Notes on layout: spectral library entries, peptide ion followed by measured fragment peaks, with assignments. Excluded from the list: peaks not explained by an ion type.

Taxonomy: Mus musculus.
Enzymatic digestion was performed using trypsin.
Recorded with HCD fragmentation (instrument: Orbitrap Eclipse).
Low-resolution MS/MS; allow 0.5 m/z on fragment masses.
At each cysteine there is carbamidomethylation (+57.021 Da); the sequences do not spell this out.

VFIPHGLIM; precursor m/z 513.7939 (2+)
667.42|1000 <y(6)>
219.16|888 <a(2)>
247.18|836 <b(2)>
780.47|688 <y(7)>
764.43|492 <b(7)>
927.50|325 <y(8)>
877.57|312 <b(8)>
570.21|236 <y(5)>
649.42|219 <y(6)-H2O>
651.52|184 <b(6)>
263.09|169 <y(2)>
504.81|121 <precursor-H2O(2+)>
360.33|121 <b(3)>
736.50|114 <a(7)>
326.13|77 <b(6)(2+)>
Confidence: 0.99

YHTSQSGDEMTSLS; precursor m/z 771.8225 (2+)
1005.38|1000 <b(9)>
201.16|376 <y(2)-H2O>
876.33|276 <b(8)>
762.95|264 <precursor-H2O(2+)>
301.15|226 <b(2)>
219.13|212 <y(2)>
617.32|169 <b(5)>
1006.33|144 <b(9)+i>
987.42|139 <b(9)-H2O>
402.04|128 <b(3)>
761.33|122 <b(7)>
471.19|98 <b(4)-H2O>
704.26|95 <b(6)>
Confidence: 0.99